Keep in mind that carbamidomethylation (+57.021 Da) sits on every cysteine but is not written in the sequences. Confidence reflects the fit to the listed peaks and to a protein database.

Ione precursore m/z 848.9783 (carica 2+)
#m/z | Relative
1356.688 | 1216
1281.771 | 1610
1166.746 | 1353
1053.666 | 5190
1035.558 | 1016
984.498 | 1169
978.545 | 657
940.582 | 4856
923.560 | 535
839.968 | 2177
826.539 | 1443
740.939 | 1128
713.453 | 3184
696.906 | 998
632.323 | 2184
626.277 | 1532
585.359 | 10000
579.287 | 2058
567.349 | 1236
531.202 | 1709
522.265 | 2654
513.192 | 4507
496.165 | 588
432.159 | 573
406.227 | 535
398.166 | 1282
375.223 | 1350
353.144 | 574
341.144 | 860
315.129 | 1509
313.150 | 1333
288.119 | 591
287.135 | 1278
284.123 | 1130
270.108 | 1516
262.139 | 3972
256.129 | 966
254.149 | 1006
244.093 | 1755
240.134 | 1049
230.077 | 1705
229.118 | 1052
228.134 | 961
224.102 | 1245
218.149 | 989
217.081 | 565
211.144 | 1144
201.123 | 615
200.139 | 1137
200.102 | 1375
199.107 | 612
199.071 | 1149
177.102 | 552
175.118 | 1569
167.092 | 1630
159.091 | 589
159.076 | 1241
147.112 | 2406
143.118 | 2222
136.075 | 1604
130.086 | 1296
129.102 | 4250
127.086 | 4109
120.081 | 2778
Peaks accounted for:
585.359	y5
1053.666	y9
940.582	y8
513.192	b5-H2O
129.102	y1-H2O
262.139	y2
713.453	y6
147.112	y1
839.968	precursor-H2O 2+
244.093	int. QD
531.202	b5
1281.771	y11
626.277	b6-H2O
270.108	b3-H2O
315.129	int. AQD
826.539	y7
200.102	int. AQ
1166.746	y10
375.223	y3
130.086	y1-NH3
398.166	b4-H2O
287.135	int. SAQ
159.076	int. SA
567.349	y5-H2O
984.498	b9
199.071	b2-H2O
211.144	int. PL
200.139	int. LN-CO
740.939	y13 2+
229.118	int. DI
696.906	y12-NH3 2+
228.134	int. LN
201.123	int. DI-CO
288.119	b3
217.081	b2
923.560	y8-NH3
Peptide call: ESAQDILNLKPLIDK - secure
Modified residues: none
Formula: C75H129N19O25
Precursor mass error: +0.8 ppm
Explained intensity: 66%
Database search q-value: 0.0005
Precursor neutral mass: 1695.942 Da
Residues the ladder does not order: E1-S2, P11-L12

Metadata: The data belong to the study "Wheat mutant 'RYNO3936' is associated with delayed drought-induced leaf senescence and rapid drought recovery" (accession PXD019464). Sample organism: Triticum aestivum. Conditions of this sample: material: leaf. Digestion of the proteins employed trypsin. The instrument used was Orbitrap Fusion.